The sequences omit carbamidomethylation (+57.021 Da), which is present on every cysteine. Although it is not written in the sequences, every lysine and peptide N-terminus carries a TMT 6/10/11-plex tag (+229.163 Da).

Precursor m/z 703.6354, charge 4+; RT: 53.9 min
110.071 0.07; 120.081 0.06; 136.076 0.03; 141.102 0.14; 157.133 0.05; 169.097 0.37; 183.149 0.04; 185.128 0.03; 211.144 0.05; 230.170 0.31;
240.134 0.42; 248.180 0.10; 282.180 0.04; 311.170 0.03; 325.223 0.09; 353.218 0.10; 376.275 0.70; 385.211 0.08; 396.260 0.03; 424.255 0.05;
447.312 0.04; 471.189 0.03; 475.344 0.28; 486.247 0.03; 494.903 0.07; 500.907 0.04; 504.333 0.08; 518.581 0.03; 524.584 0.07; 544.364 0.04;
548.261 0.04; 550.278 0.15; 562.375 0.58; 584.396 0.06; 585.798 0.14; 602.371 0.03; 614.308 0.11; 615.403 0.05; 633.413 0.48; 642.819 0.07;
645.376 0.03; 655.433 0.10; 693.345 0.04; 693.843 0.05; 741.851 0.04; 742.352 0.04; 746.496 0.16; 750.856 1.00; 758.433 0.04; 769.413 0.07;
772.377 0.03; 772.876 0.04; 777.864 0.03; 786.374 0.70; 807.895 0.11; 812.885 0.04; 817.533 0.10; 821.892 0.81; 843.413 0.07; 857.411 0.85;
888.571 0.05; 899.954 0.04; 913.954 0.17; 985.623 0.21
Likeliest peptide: GGGRPDMAQAGGTDAAALPAALASVK (confidence 99%)
Modifications: only the fixed ones | Molecular formula: C114[13C]8H205N33[15N]2O38S | Calculated monoisotopic mass: 2810.5115 Da | Mass error: +0.4 ppm | Matched intensity: 86% | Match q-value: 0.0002 | Order taken from the database: G1-D6, M7-A8
Fragment annotation: {"y1": 376.275, "y2": 475.344, "y3": 562.375, "y4": 633.413, "y5": 746.496, "y6": 817.533, "y7": 888.571, "y8": 985.623, "b6": 769.413, "b6++": 385.211, "b8++": 486.247, "b9++": 550.278, "b10++": 585.798, "b11++": 614.308, "b12++": 642.819, "b13++": 693.345, "b14++": 750.856, "b15++": 786.374, "b16++": 821.892, "b17++": 857.411, "b18++": 913.954, "y3-H2O": 544.364, "y4-H2O": 615.403, "b14-H2O++": 741.851, "b15-NH3++": 777.864, "b16-H2O++": 812.885, "internal PA-CO": 141.102, "internal AL-CO": 157.133, "internal PA": 169.097, "internal LP-CO": 183.149, "internal AL": 185.128, "internal LP": 211.144, "internal PAA": 240.134, "internal ALP": 282.180, "internal AALP": 353.218, "internal PAALA": 424.255, "intact tag": 230.170, "b13++ iso1": 693.843, "b14-H2O++ iso1": 742.352}

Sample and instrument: Protease: trypsin.